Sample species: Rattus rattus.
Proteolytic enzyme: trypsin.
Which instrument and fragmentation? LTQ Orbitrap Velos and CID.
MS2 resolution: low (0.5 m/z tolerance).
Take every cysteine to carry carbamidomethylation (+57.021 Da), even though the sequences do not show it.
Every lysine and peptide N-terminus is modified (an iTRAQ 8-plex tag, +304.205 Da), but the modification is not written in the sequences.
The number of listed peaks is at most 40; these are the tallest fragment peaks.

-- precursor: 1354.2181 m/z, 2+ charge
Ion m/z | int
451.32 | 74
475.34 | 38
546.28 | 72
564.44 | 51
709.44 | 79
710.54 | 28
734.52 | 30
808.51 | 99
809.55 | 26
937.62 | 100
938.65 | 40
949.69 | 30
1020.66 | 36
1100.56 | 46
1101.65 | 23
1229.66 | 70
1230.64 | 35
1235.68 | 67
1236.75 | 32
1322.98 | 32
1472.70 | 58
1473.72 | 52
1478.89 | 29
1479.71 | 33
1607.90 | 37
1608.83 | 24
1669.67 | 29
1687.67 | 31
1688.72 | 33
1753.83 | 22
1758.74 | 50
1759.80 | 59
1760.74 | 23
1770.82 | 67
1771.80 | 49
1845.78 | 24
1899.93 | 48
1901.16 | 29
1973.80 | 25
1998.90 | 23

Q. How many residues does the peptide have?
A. The peptide is 19 residues long.

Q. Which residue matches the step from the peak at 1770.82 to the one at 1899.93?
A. Gap 129.11: glutamate (E), residue mass 129.04.

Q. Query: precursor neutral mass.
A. It comes to 2706.422 Da, via (m/z − 1.00728) × 2.

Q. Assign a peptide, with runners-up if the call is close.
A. GLAYVEYENESQASQAVLK (prob. 0.99)

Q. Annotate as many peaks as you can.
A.
m/z 451.32: y1
m/z 564.44: y2
m/z 734.52: y4
m/z 949.69: y6
m/z 1020.66: y7
m/z 1235.68: y9
m/z 1478.89: y11
m/z 1607.90: y12
m/z 1770.82: y13
m/z 1899.93: y14
m/z 1998.90: y15
m/z 475.34: b2
m/z 546.28: b3
m/z 709.44: b4
m/z 808.51: b5
m/z 937.62: b6
m/z 1100.56: b7
m/z 1229.66: b8
m/z 1472.70: b10
m/z 1758.74: b13
m/z 1845.78: b14
m/z 1973.80: b15
m/z 1753.83: y13-NH3
m/z 1669.67: b12-H2O
m/z 710.54: b4 M+1
m/z 809.55: b5 M+1
m/z 938.65: b6 M+1
m/z 1101.65: b7 M+1
m/z 1230.64: b8 M+1
m/z 1236.75: y9 M+1
m/z 1473.72: b10 M+1
m/z 1479.71: y11 M+1
m/z 1608.83: y12 M+1
m/z 1759.80: b13 M+1
m/z 1771.80: y13 M+1

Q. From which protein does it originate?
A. Spliceosome associated factor 3, U4/U6 recycling protein (Sart3, D3ZAS8, Rattus norvegicus), residues 858 to 876.

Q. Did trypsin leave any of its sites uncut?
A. It has none.

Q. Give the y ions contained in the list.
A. y1, y2, y4, y6, y7, y9, y11, y12, y13, y14 and y15.